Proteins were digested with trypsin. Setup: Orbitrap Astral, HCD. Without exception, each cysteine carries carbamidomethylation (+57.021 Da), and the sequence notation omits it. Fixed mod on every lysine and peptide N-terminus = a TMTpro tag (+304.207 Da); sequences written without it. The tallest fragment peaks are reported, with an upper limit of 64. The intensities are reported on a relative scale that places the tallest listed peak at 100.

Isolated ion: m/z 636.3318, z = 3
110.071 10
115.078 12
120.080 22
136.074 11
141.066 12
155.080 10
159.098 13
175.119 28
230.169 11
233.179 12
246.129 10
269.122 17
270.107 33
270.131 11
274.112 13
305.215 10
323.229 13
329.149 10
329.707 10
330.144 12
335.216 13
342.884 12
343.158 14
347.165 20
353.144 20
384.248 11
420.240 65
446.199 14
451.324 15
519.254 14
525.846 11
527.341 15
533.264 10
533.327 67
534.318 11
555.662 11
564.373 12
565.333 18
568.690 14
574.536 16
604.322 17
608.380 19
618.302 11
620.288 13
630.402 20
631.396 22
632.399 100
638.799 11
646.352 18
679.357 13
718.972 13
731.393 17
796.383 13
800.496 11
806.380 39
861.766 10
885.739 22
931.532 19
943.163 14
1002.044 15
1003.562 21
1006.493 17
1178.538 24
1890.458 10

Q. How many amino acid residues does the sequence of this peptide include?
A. Length: 15 residues.

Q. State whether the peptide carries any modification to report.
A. No, nothing to report.

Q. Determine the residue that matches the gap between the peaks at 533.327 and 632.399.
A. Measured gap 99.072 versus residue mass 99.068: a match to valine (V).

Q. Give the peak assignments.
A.
y1 175.119
y3 347.165
y5 533.264
y6 646.352
y7 806.380
y9 1006.493
y11 1178.538
b1 420.240
b2 533.327
b3 632.399
y3-NH3 330.144
internal PGD 270.107
intact tag 305.215

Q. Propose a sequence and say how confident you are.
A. DLVPGDTVCLSVGDR, confident

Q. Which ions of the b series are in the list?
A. b1, b2 and b3.

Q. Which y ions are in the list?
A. y1, y3, y5, y6, y7, y9 and y11.